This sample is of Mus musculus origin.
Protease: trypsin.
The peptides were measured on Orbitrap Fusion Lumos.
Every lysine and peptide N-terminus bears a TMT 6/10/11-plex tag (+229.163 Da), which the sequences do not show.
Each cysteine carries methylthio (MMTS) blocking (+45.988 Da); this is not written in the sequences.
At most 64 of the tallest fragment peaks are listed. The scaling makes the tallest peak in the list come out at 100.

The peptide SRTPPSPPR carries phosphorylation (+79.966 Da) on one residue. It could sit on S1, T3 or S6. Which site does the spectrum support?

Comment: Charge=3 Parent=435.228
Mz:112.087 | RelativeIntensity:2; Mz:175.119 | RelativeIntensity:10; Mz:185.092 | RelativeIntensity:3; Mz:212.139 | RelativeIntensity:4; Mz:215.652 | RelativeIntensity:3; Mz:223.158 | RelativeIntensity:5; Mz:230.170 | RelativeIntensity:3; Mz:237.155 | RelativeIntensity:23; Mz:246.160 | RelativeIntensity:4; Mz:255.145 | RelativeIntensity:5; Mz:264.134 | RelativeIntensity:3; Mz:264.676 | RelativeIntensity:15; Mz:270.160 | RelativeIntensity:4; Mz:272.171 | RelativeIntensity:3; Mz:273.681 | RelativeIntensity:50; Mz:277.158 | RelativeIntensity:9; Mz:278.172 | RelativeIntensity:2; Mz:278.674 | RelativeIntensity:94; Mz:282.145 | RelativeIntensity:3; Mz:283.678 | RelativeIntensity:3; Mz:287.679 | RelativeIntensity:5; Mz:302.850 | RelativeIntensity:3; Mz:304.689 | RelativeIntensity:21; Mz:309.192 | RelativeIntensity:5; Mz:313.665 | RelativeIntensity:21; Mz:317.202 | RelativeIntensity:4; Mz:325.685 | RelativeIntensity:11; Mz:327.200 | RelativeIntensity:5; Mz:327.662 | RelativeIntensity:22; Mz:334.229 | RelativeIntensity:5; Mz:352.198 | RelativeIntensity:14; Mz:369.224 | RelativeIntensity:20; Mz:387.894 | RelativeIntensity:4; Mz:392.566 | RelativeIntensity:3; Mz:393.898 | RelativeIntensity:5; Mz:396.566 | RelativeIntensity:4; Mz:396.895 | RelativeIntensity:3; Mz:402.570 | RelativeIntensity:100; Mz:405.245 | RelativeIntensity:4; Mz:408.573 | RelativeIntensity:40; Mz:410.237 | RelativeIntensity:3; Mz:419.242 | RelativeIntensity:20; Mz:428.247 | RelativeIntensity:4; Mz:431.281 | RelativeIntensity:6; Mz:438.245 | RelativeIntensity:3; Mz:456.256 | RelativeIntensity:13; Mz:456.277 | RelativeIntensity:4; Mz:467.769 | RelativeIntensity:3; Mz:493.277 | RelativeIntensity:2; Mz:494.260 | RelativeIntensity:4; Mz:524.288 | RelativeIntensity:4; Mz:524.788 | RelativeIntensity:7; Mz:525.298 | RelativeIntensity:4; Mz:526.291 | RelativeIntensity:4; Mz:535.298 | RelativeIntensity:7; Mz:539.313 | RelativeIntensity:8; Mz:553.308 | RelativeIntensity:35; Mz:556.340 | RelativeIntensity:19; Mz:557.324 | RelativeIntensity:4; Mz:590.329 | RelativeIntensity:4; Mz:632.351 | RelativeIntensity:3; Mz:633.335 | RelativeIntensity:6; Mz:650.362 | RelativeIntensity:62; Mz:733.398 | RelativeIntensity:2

Placement on T3 fits b2(2+) at 237.155 and b1 at 317.202; placement on S1 does not. The ions b3(2+) at 327.662, y5 at 553.308 and y6 at 650.362 fit T3 and not S6. Position of the modification: T3. Written out: SRT[Phospho]PPSPPR.

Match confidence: 99%
Marked peaks:
R-17 immonium: 112.09
y1: 175.12
PS internal: 185.09
tag ion: 230.17
b2(2+): 237.16
y2-17: 255.15
PPS-18 internal: 264.13
y2: 272.17
y5(2+): 277.16
b3-98(2+): 278.67
PPS internal: 282.15
b1: 317.20
y6(2+): 325.69
b4-98(2+): 327.20
b3(2+): 327.66
y3-17: 352.20
y3: 369.22
precursor-98(3+): 402.57
b6-98(2+): 419.24
y4-18: 438.25
y4: 456.26
b2-17: 456.28
b7-98(2+): 467.77
y5-18: 535.30
y5: 553.31
b3-98: 556.34
y6-18: 632.35
y6-17: 633.34
y6: 650.36
y7-98: 733.40